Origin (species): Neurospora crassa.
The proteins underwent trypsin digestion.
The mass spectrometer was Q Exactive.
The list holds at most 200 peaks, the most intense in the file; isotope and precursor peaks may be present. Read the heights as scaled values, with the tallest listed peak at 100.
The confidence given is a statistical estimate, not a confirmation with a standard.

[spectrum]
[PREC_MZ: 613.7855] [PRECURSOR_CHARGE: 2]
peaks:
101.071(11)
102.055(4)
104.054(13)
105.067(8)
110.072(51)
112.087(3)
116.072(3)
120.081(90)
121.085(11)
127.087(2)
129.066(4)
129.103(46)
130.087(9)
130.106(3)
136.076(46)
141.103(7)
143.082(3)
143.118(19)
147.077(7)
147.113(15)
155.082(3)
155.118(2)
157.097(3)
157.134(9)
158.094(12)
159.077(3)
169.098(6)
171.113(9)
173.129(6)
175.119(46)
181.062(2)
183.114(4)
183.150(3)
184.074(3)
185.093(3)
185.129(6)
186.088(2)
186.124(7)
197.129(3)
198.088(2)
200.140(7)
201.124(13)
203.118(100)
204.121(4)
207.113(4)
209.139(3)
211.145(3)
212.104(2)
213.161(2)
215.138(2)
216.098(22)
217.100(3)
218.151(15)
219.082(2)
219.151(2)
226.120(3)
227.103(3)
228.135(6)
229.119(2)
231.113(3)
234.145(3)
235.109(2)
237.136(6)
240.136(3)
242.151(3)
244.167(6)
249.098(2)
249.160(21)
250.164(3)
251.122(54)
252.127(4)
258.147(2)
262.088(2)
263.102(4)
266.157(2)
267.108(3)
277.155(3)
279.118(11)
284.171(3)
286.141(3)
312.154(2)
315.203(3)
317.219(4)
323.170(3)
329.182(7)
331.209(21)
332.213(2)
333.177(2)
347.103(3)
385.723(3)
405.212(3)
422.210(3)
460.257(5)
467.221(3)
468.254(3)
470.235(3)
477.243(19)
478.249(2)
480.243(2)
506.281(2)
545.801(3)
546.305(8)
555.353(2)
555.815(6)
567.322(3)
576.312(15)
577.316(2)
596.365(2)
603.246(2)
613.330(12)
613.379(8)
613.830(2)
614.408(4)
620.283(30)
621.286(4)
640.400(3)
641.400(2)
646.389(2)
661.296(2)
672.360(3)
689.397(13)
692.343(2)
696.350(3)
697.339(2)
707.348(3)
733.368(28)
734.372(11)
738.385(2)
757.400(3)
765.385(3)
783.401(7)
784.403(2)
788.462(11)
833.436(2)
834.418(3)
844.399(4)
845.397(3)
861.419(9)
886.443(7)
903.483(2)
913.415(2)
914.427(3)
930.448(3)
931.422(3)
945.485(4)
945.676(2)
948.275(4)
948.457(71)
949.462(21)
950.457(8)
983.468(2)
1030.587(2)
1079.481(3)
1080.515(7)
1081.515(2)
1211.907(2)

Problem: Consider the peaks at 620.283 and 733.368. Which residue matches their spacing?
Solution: It works out to 113.085, which fits leucine or isoleucine (L/I) (residue mass 113.084).

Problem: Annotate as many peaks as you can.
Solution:
ion	m/z
imm. Q	101.071
imm. E	102.055
imm. M	104.054
imm. R-NH3	112.087
imm. F	120.081
imm. F iso1	121.085
y1-NH3	158.094
y1	175.119
a2	251.122
a2 iso1	252.127
b2	279.118
int. EGV	286.141
int. SQL	329.182
y3	331.209
y3 iso1	332.213
int. C(cam)EG	347.103
y7-H2O++	422.210
y4	460.257
y5	620.283
y5 iso1	621.286
y6	733.368
y6 iso1	734.372
y7-NH3	844.399
y7-NH3 iso1	845.397
y7	861.419
y8-H2O	930.448
y8-NH3	931.422
y8	948.457
y8 iso1	949.462
y8 iso2	950.457

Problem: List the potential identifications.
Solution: FMSQLC(cam)EGVR (confident, 99%)